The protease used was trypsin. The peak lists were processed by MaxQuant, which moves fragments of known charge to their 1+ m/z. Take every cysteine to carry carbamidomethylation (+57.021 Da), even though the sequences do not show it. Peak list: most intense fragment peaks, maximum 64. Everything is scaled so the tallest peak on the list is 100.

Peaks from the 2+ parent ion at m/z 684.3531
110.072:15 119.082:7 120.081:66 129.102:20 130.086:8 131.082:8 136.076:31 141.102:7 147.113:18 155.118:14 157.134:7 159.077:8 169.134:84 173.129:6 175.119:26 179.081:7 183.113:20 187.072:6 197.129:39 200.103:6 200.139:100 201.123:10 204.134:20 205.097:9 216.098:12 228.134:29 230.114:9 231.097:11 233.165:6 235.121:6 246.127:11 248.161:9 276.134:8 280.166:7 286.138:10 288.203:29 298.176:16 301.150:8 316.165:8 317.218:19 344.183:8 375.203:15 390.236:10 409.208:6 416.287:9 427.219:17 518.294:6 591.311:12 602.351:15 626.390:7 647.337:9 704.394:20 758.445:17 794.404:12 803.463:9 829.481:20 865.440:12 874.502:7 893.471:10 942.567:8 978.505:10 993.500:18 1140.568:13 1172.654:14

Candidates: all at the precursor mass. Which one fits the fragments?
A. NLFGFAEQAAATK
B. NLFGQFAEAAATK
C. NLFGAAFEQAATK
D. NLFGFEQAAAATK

C fits best. In terms of matched b and y ions, the counts are 7 for A, 7 for B, 11 for C and 7 for D.

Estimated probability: 99%
Labelled peaks: 120.08 [immonium F], 129.10 [y1-H2O], 130.09 [y1-NH3], 147.11 [y1], 200.10 [internal GAA], 200.14 [a2], 228.13 [b2], 248.16 [y2], 276.13 [internal FGA], 375.20 [b3], 390.24 [y4], 518.29 [y5], 647.34 [y6], 794.40 [y7], 865.44 [y8], 993.50 [y10], 1140.57 [y11]